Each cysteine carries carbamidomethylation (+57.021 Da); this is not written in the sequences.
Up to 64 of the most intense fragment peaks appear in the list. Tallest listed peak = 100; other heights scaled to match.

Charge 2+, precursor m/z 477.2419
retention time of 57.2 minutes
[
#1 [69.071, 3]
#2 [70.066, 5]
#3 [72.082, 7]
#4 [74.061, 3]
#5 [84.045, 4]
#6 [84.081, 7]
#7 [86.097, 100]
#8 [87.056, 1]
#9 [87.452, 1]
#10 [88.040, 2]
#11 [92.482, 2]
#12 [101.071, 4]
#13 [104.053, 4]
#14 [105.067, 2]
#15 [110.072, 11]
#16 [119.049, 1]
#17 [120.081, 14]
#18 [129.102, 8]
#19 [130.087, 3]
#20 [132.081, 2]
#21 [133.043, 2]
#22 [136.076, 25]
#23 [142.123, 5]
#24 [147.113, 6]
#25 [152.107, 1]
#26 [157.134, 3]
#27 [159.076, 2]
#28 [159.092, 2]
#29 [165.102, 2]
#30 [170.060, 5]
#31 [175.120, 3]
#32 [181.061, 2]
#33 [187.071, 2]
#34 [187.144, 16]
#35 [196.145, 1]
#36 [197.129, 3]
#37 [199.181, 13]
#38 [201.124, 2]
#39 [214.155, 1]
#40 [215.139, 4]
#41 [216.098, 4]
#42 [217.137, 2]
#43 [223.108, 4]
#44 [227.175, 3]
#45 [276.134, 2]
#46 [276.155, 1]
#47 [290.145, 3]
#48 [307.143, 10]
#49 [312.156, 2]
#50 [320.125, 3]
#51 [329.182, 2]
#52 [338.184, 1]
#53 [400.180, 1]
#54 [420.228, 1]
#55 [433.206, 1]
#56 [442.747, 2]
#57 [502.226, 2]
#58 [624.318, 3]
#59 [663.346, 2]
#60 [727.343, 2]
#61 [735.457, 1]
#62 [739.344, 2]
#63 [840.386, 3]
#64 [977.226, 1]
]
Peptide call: LTDFGLCK
Certainty: tentative
Not ruled out: ITDFGLCK, tentative
Mass alone cannot separate the I and L versions.
Neutral mass: 952.469 Da
Fragment assignments (best match):
- imm(T), 74.06
- imm(K-NH3), 84.08
- imm(L/I), 86.10
- imm(D), 88.04
- imm(F), 120.08
- y1-H2O+, 129.10
- y1-NH3+, 130.09
- imm(C(cam)), 133.04
- y1+, 147.11
- a2+, 187.14
- b2-H2O+, 197.13
- b2+, 215.14
- y2+, 307.14
- b3-H2O+, 312.16
- internal DFG, 320.13
- y3+, 420.23
- internal DFGL, 433.21
- y5+, 624.32
- y6+, 739.34
- y7+, 840.39

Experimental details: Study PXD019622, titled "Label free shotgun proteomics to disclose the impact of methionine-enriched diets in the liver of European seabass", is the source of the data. This one is from Dicentrarchus labrax. The protein sample was treated with trypsin for digestion. Instrument for these spectra: Q Exactive.